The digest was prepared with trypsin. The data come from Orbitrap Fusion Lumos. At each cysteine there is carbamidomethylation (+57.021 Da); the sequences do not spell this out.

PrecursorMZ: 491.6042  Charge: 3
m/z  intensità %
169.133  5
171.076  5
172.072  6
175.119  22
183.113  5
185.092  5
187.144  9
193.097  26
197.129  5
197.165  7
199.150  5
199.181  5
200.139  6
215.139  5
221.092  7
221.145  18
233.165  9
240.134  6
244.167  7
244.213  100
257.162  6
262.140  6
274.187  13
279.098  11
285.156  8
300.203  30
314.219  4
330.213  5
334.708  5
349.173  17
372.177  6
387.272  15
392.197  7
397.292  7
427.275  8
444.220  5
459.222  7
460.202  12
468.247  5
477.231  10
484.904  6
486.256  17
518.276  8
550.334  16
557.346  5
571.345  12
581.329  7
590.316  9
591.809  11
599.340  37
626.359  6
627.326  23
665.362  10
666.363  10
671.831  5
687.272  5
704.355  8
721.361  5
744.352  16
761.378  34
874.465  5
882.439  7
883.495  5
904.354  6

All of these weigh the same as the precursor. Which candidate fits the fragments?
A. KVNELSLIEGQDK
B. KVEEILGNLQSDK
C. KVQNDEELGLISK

The answer is B.

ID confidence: 0.99
Explained peaks:
| m/z | ion |
|---|---|
| 262.140 | y(2) |
| 285.156 | internal LGN |
| 349.173 | y(3) |
| 372.177 | internal EEI |
| 459.222 | y(4)-18 |
| 460.202 | y(4)-17 |
| 468.247 | b(4)-18 |
| 477.231 | y(4) |
| 486.256 | b(4) |
| 571.345 | a(5) |
| 581.329 | b(5)-18 |
| 590.316 | y(5) |
| 599.340 | b(5) |
| 704.355 | y(6) |
| 744.352 | y(7)-17 |
| 761.378 | y(7) |
| 874.465 | y(8) |
| 883.495 | b(8) |